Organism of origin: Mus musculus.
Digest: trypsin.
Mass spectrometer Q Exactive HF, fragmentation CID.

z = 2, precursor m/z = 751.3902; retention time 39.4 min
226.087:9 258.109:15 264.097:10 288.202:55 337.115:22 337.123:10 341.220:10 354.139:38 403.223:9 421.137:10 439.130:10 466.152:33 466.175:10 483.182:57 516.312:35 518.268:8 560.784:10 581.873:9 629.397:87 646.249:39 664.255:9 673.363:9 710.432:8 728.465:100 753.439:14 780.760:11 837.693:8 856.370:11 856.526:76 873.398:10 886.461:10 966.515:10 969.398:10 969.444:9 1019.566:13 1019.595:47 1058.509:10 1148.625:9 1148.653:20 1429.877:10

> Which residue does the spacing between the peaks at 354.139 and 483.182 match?
The spacing comes out at 129.043. That corresponds to glutamate (E), residue mass 129.043.

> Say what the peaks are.
288.20 y2 +IR; 403.22 y3 +D; 516.31 y4 +L; 629.40 y5 +L; 728.47 y6 +V; 856.53 y7 +Q; 1019.60 y8 +Y; 1148.63 y9 +E; 354.14 b3 +(-17.03)-QNQ; 483.18 b4 +E; 646.25 b5 +Y; 337.12 b3-17; 466.15 b4-17; 969.44 b8-17; 258.11 internal-QE; 341.22 internal-QVL

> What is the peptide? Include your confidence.
(-17.03)-QNQEYQVLLDIR
Confidence in the match: 99%

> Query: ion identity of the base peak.
That's y6 at m/z 728.465, in other words the last 6 residues (VLLDIR), charge 1+.

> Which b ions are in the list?
b3, b4 and b5.

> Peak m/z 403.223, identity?
The ion y3 accounts for m/z 403.223: the last 3 residues (DIR), charge 1+.